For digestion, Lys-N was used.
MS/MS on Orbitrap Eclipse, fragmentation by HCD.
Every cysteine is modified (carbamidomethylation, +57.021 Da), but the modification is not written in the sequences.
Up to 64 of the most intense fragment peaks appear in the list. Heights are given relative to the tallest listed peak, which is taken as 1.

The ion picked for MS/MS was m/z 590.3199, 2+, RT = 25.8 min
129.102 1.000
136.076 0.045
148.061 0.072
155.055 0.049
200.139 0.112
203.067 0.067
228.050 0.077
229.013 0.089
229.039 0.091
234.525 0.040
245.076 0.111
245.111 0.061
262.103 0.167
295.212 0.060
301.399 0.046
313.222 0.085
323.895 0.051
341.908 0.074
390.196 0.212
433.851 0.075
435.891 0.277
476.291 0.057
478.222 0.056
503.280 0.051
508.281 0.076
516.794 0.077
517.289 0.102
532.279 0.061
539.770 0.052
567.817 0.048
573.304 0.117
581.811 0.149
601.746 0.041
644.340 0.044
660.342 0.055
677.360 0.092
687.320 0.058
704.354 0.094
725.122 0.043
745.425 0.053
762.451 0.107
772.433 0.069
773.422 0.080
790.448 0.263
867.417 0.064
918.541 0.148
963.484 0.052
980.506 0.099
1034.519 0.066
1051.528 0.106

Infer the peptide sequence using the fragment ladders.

The precursor ion (m/z 590.3199, charge 2+) has a neutral mass of 1178.625 Da.

y series from the C-terminal end, starting value H2O + H+ (19.018):
y1 148.061: +129.043 = E
y2 262.103: +114.042 = N
y3 390.196: +128.093 = K
y4 503.280: +113.084 = L/I
y6 704.354: +201.074 = a gap consistent with N + S
y7 867.417: +163.063 = Y
y8 980.506: +113.089 = L/I
y9 1051.528: +71.022 = A
Delta mass, final y ion to intact peptide (MH+): 128.10 = K

b series, reading in from the N-terminus, initial value a proton (1.007):
b2 200.139: +199.132 = a gap consistent with A + K
b3 313.222: +113.083 = L/I
b4 476.291: +163.069 = Y
b6 677.360: +201.069 = a gap consistent with N + S
b7 790.448: +113.088 = L/I
b8 918.541: +128.093 = K
Final b -> MH+ less water: 243.08 = a gap consistent with D + Q, or E + N, or G + W

Partial sequence: KALY[gap 201.069]LKNE. L is written for L/I.

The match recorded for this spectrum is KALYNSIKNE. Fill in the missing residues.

The gap of 201.069 is NS, calculated 201.075.
The whole peptide comes to 1178.630 Da, against 1178.625 measured.

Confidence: 99%
Ions assigned: 790.448 is b7; 390.196 is y3; 262.103 is y2; 581.811 is p-NH3^2; 918.541 is b8; 573.304 is b5-NH3; 200.139 is b2; 245.076 is y2-NH3; 762.451 is a7; 1051.528 is y9; 980.506 is y8; 704.354 is y6; 677.360 is b6; 313.222 is b3; 773.422 is b7-NH3; 516.794 is b9^2; 508.281 is b9-NH3^2; 148.061 is y1; 772.433 is b7-H2O; 1034.519 is y9-NH3; 867.417 is y7; 295.212 is b3-H2O; 687.320 is y6-NH3; 476.291 is b4; 660.342 is b6-NH3; 963.484 is y8-NH3; 503.280 is y4; 136.076 is imm(Y)